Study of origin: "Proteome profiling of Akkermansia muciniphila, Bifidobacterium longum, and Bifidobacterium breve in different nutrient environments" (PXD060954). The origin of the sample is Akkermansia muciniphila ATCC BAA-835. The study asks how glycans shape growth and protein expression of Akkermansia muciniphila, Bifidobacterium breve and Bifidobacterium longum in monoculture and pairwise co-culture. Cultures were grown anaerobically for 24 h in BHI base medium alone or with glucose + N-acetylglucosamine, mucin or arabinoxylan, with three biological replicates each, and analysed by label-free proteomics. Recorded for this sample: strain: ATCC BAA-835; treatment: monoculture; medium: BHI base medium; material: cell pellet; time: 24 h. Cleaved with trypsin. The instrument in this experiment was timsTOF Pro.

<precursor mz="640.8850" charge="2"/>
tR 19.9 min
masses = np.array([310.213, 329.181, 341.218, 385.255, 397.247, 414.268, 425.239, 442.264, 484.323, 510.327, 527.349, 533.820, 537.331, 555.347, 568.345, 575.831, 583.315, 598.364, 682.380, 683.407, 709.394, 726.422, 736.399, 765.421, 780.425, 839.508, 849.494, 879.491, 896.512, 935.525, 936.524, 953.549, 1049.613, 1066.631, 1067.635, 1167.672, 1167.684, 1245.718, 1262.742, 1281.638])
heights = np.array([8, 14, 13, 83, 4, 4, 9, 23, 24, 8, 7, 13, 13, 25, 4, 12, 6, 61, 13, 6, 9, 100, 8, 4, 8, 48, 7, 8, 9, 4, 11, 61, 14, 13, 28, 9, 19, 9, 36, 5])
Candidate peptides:
- ITLNLQNVPLR - 99%
Modified residues: none | Theoretical neutral mass: 1279.7612 Da | Mass error: -4.5 ppm | Matched intensity: 79% | Cleavages seen: 8 of 10 | Protein: Type II and III secretion system protein (Amuc_1638, B2UM14) | Species: Akkermansia muciniphila | Residues whose order the peaks leave open: P9-R11
Assignments: b3-H2O+ 310.21, internal TLN 329.18, internal LNL 341.22, y3+ 385.26, a4+ 414.27, b4-NH3+ 425.24, b4+ 442.26, y4+ 484.32, a5+ 527.35, y9++ 533.82, b5+ 555.35, y10-NH3++ 575.83, y5+ 598.36, b6+ 683.41, y6-NH3+ 709.39, y6+ 726.42, b7-NH3+ 780.43, y7+ 839.51, b8-NH3+ 879.49, b8+ 896.51, y8-NH3+ 936.52, y8+ 953.55, y9-NH3+ 1049.61, y9+ 1066.63, y10+ 1167.68